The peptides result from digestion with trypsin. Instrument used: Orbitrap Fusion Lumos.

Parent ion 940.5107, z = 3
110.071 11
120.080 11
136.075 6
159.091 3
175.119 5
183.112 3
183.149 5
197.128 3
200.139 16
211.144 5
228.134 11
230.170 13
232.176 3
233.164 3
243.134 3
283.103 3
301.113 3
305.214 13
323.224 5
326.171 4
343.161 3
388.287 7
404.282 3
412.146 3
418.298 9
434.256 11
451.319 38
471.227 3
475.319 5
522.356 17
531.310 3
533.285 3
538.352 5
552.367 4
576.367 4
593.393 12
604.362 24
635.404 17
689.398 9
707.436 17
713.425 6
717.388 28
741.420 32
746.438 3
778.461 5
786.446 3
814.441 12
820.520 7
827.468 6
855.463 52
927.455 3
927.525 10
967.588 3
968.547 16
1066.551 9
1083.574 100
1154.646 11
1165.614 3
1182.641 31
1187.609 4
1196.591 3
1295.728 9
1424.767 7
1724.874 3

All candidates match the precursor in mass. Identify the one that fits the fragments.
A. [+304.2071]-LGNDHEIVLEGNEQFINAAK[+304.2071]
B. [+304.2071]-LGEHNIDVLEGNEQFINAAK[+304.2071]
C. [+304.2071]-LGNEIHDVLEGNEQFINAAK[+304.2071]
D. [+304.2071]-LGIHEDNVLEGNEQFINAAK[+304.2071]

B, sequence [+304.2071]-LGEHNIDVLEGNEQFINAAK[+304.2071]. Count the b and y ions that match: 13 for A, 17 for B, 14 for C and 13 for D.

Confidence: secure
Labelled peaks: 110.071 H immonium; 120.080 F immonium; 200.139 internal NI-CO; 228.134 internal NI; 243.134 internal LE; 283.103 internal EGN-H2O; 301.113 internal EGN; 305.214 cleaved tag; 343.161 internal NID; 418.298 b1; 451.319 y1; 475.319 b2; 522.356 y2; 533.285 b7-H2O^2; 576.367 a3; 593.393 y3; 604.362 b3; 707.436 y4; 713.425 a4; 741.420 b4; 820.520 y5; 827.468 a5; 855.463 b5; 967.588 y6; 968.547 b6; 1066.551 b7-NH3; 1083.574 b7; 1154.646 a8; 1165.614 b8-NH3; 1182.641 b8; 1295.728 b9; 1424.767 b10; 1724.874 b13